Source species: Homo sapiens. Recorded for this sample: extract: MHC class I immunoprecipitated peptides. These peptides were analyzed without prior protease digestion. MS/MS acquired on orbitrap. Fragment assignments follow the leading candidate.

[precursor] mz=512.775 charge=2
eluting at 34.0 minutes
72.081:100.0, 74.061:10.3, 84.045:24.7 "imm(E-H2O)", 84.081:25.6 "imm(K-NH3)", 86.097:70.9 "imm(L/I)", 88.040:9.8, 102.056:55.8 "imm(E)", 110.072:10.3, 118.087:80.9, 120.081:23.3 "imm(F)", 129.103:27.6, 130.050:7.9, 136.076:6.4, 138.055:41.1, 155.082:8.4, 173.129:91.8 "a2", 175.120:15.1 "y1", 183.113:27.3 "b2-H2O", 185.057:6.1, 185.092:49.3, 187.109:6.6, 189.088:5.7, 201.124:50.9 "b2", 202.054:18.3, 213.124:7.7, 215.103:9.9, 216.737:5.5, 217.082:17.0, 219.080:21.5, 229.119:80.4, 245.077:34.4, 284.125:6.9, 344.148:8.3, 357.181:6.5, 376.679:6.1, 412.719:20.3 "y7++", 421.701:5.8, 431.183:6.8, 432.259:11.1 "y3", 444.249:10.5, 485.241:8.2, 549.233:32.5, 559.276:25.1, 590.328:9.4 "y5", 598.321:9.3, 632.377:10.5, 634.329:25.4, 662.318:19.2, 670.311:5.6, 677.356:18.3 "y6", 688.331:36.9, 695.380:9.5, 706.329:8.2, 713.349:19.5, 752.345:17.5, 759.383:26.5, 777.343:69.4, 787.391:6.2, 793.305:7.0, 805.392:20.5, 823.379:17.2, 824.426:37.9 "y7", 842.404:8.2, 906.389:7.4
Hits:
  SIFSSAKER 98%
Modifications: none
Chemical formula: C44H73N13O15
Theoretical neutral mass: 1023.5349 Da
Matched intensity: 32%
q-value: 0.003
From protein: BBSome complex assembly protein BBS10 (BBS10, Q8TAM1)
Species: Homo sapiens
Order not fixed by the main ion series: S1-I2, S5-A6, K7-E8